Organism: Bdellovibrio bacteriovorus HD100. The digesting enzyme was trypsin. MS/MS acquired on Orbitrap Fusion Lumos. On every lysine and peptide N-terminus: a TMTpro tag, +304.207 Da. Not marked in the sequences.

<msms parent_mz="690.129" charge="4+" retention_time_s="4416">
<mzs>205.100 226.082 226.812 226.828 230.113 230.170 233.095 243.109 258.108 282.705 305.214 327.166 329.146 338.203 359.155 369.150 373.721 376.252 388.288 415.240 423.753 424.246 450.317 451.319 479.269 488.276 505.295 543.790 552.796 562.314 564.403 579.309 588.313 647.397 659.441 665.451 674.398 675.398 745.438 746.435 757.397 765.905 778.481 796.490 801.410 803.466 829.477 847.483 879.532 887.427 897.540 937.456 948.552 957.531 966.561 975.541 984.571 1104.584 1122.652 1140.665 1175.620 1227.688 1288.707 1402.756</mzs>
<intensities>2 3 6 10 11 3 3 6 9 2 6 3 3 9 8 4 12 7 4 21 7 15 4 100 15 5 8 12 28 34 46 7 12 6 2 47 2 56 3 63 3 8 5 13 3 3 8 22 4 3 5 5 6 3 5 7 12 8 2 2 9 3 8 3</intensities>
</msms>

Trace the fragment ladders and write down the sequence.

Precursor m/z 690.129 at 4+ works out to 2756.487 Da neutral mass.

y series, read from the C-terminus, starting from water plus a proton (19.018):
y1 451.319: +432.301 = K(+304.21)
y2 564.403: +113.084 = L/I
y3 665.451: +101.048 = T
y4 796.490: +131.039 = M
y5 897.540: +101.050 = T
y6 984.571: +87.031 = S
y 1140.665: +156.094 = possibly R, or G + V
y 1227.688: +87.023 = S
Spacing between the final y ion and MH+: 1529.81 = an unresolved gap

With a proton (1.007) as the starting point, the b ladder from the N-terminus reads:
b1 376.252: +375.245 = A with the terminal +304.21
b2 505.295: +129.043 = E
b3 562.314: +57.019 = G
b4 675.398: +113.084 = L/I
b5 746.435: +71.037 = A
b6 847.483: +101.048 = T
b7 975.541: +128.058 = Q
b8 1104.584: +129.043 = E
b9 1175.620: +71.036 = A
b10 1288.707: +113.087 = L/I
b11 1402.756: +114.049 = N

b 1402.756 plus y 1227.688 differs from the neutral mass plus two protons by 128.06 = Q

These singly charged ions give only part of the sequence: AEGLATQEALNQS<gap 156.094>STMTLK. L stands for leucine or isoleucine, which have the same mass.

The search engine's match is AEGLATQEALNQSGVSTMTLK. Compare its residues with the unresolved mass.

The gap of 156.094 is GV, calculated 156.090.
Its calculated mass is 2756.488 Da, and the precursor gives 2756.487.

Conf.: very high
What each peak is: internal-TM-CO at 205.100; internal-TQ at 230.113; internal-TM at 233.095; internal-NQ at 243.109; internal-QE at 258.108; y2++ at 282.705; tag ion at 305.214; internal-QEA at 329.146; internal-TQE at 359.155; b1 at 376.252; y1 at 451.319; b2 at 505.295; b3 at 562.314; y2 at 564.403; y3 at 665.451; b4 at 675.398; b5 at 746.435; y4-H2O at 778.481; y4 at 796.490; b6-H2O at 829.477; b6 at 847.483; y5-H2O at 879.532; y5 at 897.540; b7-H2O at 957.531; y6-H2O at 966.561; b7 at 975.541; y6 at 984.571; b8 at 1104.584; y8-H2O at 1122.652; y8 at 1140.665; b9 at 1175.620; y9 at 1227.688; b10 at 1288.707; b11 at 1402.756